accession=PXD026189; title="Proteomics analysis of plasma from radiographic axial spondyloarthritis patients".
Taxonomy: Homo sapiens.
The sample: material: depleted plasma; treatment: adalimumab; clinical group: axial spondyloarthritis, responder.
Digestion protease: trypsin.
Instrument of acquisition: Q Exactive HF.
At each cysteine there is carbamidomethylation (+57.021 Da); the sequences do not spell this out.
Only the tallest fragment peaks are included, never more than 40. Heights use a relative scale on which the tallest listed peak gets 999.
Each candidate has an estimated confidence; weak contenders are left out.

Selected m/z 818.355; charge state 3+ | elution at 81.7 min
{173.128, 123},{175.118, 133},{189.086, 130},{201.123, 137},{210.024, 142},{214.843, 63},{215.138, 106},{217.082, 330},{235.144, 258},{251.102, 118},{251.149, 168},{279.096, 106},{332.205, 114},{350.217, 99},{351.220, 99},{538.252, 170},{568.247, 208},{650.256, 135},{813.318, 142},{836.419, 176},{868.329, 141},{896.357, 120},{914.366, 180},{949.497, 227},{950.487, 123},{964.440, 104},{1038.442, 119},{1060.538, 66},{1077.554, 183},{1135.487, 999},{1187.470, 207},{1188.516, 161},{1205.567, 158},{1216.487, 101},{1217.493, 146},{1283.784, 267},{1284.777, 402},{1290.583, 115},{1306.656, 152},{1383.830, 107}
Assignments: 1135.487 [y10+] | 568.247 [y10++] | 1187.470 [b11-H2O+] | 914.366 [b8+] | 813.318 [b7+] | 868.329 [y7+] | 650.256 [b6+] | 175.118 [y1+] | 896.357 [b8-H2O+] | 1038.442 [y9+]
What it could be:
1) M[+15.9949]YS[-18.0106]VNGYTFGSLPGLSMCAEDR, 30%
2) M[+15.9949]YSVNGYT[-18.0106]FGSLPGLSMCAEDR, 5%
3) other, 65%
Observed mass: 2452.043 Da